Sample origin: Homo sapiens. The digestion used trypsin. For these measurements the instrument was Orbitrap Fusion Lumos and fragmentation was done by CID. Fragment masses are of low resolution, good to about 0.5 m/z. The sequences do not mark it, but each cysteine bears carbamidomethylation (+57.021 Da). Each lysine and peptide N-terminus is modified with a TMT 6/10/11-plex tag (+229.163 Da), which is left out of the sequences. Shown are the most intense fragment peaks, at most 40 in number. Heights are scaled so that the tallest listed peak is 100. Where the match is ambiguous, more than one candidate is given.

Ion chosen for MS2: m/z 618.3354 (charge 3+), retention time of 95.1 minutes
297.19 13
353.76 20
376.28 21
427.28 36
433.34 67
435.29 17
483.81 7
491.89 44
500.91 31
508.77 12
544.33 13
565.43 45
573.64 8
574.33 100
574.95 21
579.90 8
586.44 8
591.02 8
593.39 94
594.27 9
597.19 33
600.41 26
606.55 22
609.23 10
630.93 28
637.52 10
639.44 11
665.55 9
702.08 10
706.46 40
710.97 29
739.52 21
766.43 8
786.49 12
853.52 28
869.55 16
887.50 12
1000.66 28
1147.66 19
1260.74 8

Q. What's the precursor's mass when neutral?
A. Computed: 1851.984 Da. Method: (m/z − 1.00728) × 3.

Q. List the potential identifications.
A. IEEGQTLM[Oxidation]ICGK
Estimated confidence: 99%

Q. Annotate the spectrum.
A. y1 (376.28), y2 (433.34), y3 (593.39), y3++ (297.19), y4 (706.46), y4++ (353.76), y5 (853.52), y5++ (427.28), y6++ (483.81), b5 (786.49), b6 (887.50), b7 (1000.66), b7++ (500.91), b8 (1147.66), b8++ (574.33), b9 (1260.74), b9++ (630.93), b10++ (710.97), b11++ (739.52), b6-H2O (869.55), b6-H2O++ (435.29), b7-H2O++ (491.89), b8-H2O++ (565.43), b10-H2O++ (702.08), y3 iso1 (594.27)

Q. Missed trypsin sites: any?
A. Missed cleavages: none.

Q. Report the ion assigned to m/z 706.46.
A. For m/z 706.46, the assignment is y4: the last 4 residues (ICGK), charge 1+.

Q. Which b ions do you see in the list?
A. b5, b6, b7, b8, b9, b10 and b11.